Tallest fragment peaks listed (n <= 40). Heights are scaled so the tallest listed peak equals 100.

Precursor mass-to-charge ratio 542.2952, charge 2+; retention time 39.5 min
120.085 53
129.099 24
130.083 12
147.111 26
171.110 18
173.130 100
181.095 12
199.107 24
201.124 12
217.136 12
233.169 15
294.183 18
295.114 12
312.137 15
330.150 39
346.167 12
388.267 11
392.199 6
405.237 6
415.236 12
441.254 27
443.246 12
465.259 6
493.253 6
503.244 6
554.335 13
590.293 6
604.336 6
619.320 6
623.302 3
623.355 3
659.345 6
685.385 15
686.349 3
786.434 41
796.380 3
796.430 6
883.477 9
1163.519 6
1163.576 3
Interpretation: SIPTMLFFK
How sure: 0.99
Formula: C53H82N10O12S; Precursor mass error: -7.0 ppm; Backbone bonds with an ion: 7 of 8; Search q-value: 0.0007; Protein: Thioredoxin (COLO4_33803, A0A1R3GR96); Protein positions: 151-159
Fragment annotation: 130.08 = y1-NH3+ | 147.11 = y1+ | 171.11 = internal PT-CO | 173.13 = a2+ | 181.10 = internal PT-H2O | 199.11 = internal PT | 201.12 = b2+ | 294.18 = y2+ | 312.14 = internal PTM-H2O | 330.15 = internal PTM | 392.20 = internal MLF | 441.25 = y3+ | 493.25 = internal TMLF | 554.34 = y4+ | 685.39 = y5+ | 786.43 = y6+ | 883.48 = y7+

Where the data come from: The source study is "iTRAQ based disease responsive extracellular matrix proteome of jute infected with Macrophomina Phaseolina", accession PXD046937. This one is from Corchorus olitorius. Sample conditions: run type: fraction series; material: seedling extracellular matrix; extract: CaCl2-extracted cell wall proteins; itraq mix: uninfected control (114), Macrophomina phaseolina infected 24 h (115), 48 h (116), 96 h (117); fraction: SCX fraction 8. Digested with trypsin. Data acquired on TripleTOF 6600.